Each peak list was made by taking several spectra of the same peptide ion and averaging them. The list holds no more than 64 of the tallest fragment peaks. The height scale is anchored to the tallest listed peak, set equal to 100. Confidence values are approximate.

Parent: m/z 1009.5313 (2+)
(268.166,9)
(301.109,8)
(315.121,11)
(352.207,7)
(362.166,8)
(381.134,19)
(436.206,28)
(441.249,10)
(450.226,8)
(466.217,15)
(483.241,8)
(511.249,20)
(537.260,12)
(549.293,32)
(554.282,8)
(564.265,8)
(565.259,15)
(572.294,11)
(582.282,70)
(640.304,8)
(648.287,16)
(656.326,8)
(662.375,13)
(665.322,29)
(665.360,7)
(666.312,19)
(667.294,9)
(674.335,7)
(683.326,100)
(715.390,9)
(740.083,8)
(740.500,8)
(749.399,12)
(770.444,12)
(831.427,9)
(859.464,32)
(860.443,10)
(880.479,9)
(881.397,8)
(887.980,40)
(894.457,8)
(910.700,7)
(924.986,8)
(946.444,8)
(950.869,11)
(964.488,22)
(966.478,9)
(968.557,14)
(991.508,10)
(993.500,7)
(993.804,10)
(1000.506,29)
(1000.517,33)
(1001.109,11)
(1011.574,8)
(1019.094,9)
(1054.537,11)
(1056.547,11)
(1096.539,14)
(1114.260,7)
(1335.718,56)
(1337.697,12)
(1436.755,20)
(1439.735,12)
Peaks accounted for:
* 683.33 = b7
* 582.28 = b6
* 1335.72 = y13
* 887.98 = y18^2
* 1000.52 = prec-H2O^2
* 859.46 = y17^2
* 549.29 = y5
* 665.32 = b7-H2O
* 436.21 = y4
* 964.49 = b10
* 1436.76 = y14
* 511.25 = b5
* 381.13 = b4-NH3
* 666.31 = b7-NH3
* 565.26 = b6-NH3
* 662.38 = y6
* 749.40 = y7
* 1054.54 = y10
* 268.17 = int GPL
* 301.11 = b3
* 554.28 = a6
* 564.27 = b6-H2O
Call: DQGPLATPALSFASIISSSR (0.99)
Matched intensity: 59%; Backbone bonds with an ion: 10 of 19; Order not fixed by the main ion series: D1-Q2, P4-L5, P8-L10, S11-A13, S17-R20

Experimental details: Species sampled: Zea mays. Tandem mass spectra were obtained by CID.